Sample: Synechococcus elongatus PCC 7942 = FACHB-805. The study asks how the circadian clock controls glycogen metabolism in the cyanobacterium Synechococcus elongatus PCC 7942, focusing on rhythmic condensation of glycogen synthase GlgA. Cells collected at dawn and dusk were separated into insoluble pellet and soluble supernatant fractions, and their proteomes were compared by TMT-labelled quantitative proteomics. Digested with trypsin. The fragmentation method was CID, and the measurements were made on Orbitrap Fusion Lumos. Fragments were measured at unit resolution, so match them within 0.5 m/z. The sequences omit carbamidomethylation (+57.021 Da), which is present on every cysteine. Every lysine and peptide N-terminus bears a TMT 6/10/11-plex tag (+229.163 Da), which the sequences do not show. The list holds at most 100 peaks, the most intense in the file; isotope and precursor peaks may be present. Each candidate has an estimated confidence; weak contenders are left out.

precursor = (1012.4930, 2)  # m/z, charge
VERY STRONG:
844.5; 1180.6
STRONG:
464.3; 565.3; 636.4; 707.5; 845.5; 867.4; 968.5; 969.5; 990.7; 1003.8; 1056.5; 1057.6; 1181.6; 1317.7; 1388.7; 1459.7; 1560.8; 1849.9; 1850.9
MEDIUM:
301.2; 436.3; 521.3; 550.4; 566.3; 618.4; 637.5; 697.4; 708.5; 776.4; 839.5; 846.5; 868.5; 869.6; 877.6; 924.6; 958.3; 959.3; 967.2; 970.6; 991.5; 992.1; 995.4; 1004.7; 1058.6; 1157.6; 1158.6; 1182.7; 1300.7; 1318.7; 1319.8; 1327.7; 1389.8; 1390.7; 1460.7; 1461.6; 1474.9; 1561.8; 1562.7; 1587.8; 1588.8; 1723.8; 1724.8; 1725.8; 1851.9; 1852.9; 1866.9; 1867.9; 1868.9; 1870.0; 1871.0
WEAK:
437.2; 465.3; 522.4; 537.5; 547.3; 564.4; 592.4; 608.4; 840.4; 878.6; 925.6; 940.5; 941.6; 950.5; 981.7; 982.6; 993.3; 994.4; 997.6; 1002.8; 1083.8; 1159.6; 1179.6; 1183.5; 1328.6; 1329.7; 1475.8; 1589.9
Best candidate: AYTAACTPDFFLFDR
Probability: 0.99
Also possible: none close
Modifications: only the fixed ones
Precursor error: +0.1 ppm
Matched intensity: 72%
Bonds covered: 12 of 14
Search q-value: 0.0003
Order not fixed by the main ion series: P8-D9, F13-D14
Assignments: 301.2 b(1) | 436.3 a(2) | 437.2 y(3) | 464.3 b(2) | 465.3 b(2)+i | 537.5 a(3) | 547.3 b(3)-18 | 550.4 y(4) | 565.3 b(3) | 566.3 b(3)+i | 608.4 a(4) | 618.4 b(4)-18 | 636.4 b(4) | 637.5 b(4)+i | 697.4 y(5) | 707.5 b(5) | 708.5 b(5)+i | 839.5 a(6) | 844.5 y(6) | 845.5 y(6)+i | 867.4 b(6) | 868.5 b(6)+i | 940.5 a(7) | 950.5 b(7)-18 | 968.5 b(7) | 969.5 b(7)+i | 1003.8 precursor-18^2 | 1056.5 y(8) | 1057.6 y(8)+i | 1157.6 y(9) | 1158.6 y(9)+i | 1180.6 b(9) | 1181.6 b(9)+i | 1317.7 y(10) | 1318.7 y(10)+i | 1327.7 b(10) | 1328.6 b(10)+i | 1388.7 y(11) | 1389.8 y(11)+i | 1459.7 y(12) | 1460.7 y(12)+i | 1474.9 b(11) | 1475.8 b(11)+i | 1560.8 y(13) | 1561.8 y(13)+i | 1587.8 b(12) | 1588.8 b(12)+i | 1723.8 y(14) | 1724.8 y(14)+i | 1849.9 b(14) | 1850.9 b(14)+i